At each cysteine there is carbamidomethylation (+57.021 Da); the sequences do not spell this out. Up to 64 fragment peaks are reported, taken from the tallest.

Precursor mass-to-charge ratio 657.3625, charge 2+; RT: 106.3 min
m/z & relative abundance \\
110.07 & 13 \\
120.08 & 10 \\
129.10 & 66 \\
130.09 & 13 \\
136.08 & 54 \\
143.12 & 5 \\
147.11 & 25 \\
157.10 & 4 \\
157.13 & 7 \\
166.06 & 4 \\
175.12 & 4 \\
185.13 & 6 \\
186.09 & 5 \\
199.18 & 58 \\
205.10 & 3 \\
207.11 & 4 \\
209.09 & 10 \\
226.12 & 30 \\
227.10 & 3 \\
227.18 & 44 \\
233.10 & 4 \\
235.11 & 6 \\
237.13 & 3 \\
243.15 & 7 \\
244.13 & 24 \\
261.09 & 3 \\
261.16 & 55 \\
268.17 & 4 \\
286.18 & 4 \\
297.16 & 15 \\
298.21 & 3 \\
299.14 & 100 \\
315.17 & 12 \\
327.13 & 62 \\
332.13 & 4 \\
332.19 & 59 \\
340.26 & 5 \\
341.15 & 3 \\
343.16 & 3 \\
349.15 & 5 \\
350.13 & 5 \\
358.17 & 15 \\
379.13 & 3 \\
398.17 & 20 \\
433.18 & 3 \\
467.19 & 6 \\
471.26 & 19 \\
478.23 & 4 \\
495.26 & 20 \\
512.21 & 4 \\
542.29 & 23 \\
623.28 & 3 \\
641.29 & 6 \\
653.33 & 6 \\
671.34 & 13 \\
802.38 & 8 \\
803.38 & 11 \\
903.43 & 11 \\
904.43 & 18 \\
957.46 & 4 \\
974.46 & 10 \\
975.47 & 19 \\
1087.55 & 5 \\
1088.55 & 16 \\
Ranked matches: {"LLLATMEALN(-nh3)GGK": "70%"}
Interpreted peaks: 129.10 -> y(1)-H2O, 130.09 -> y(1)-NH3, 147.11 -> y(1), 199.18 -> a(2), 227.18 -> b(2), 243.15 -> y(3)-H2O, 244.13 -> y(3)-NH3, 261.16 -> y(3), 268.17 -> internal LAT-H2O, 286.18 -> internal LAT, 298.21 -> internal LLA, 332.13 -> internal MEA, 340.26 -> b(3), 341.15 -> y(4)-NH3, 358.17 -> y(4), 433.18 -> internal ATME, 471.26 -> y(5), 542.29 -> y(6), 653.33 -> y(7)-H2O, 671.34 -> y(7), 802.38 -> y(8), 903.43 -> y(9), 974.46 -> y(10), 1087.55 -> y(11)

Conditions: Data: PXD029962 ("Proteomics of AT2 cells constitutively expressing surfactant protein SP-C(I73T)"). Sample: Mus musculus. The peptides result from digestion with trypsin. Instrument: Q Exactive HF (fragmentation by HCD).